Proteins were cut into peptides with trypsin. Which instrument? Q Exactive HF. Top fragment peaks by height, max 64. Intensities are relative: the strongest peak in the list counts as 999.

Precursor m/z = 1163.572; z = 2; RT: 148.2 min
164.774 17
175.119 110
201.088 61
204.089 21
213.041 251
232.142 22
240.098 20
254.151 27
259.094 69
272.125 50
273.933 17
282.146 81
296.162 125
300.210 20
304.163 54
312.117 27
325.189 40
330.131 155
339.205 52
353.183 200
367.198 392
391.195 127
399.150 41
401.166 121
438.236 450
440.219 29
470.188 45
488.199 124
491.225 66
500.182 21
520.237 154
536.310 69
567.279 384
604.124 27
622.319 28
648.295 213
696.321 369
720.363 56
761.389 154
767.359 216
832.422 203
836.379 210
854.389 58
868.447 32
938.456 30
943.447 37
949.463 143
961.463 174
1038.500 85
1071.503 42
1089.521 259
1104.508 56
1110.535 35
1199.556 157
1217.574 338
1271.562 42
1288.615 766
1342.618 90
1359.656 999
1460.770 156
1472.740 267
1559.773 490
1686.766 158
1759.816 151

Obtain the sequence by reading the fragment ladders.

The neutral mass of the precursor (m/z 1163.572, 2+) is 2325.129 Da.

The y series goes from the C-terminus, and its starting value is water plus a proton (19.018):
y1 175.119: +156.101 = R
y2 304.163: +129.044 = E
y3 391.195: +87.032 = S
y4 520.237: +129.042 = E
y5 648.295: +128.058 = Q
y7 832.422: +184.127 = possibly A + L/I
y8 961.463: +129.041 = E
y9 1089.521: +128.058 = Q
y10 1217.574: +128.053 = Q
y11 1288.615: +71.041 = A
y12 1359.656: +71.041 = A
y13 1472.740: +113.084 = L/I
y14 1559.773: +87.033 = S
From: last y ion; to: whole peptide (MH+); difference: 766.36 = an open gap

b series, read from the N-terminus, beginning at a proton (1.007):
b 296.162: +295.155 = an open gap
b 367.198: +71.036 = A
b 438.236: +71.038 = A
b 567.279: +129.043 = E
b 696.321: +129.042 = E
b 767.359: +71.038 = A
b 854.389: +87.030 = S

So far the sequence reads [gap 295.155]AAEEASLAAQQE[gap 184.127]QESER, with masses in place of the unread parts. Mass does not tell L from I, so L stands for either.

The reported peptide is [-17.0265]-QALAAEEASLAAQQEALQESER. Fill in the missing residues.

[-17.0265]-QAL weighs 295.153, for the gap of 295.155.
AL weighs 184.121, for the gap of 184.127.
Its calculated mass is 2325.108 Da, and the precursor gives 2325.129.

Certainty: fairly confident, 90%
Explained peaks: 175.119 = y1+ | 304.163 = y2+ | 391.195 = y3+ | 520.237 = y4+ | 648.295 = y5+ | 832.422 = y7+ | 961.463 = y8+ | 1089.521 = y9+ | 1217.574 = y10+ | 1288.615 = y11+ | 1359.656 = y12+ | 1472.740 = y13+ | 1559.773 = y14+ | 296.162 = b3+ | 367.198 = b4+ | 438.236 = b5+ | 567.279 = b6+ | 696.321 = b7+ | 767.359 = b8+ | 854.389 = b9+ | 943.447 = y8-H2O+ | 1071.503 = y9-H2O+ | 1199.556 = y10-H2O+ | 1342.618 = y12-NH3+ | 836.379 = b9-H2O+ | 949.463 = b10-H2O+ | 339.205 = a4+ | 201.088 = int. AE | 259.094 = int. EE | 272.125 = int. AAE | 330.131 = int. AEE | 401.166 = int. AAEE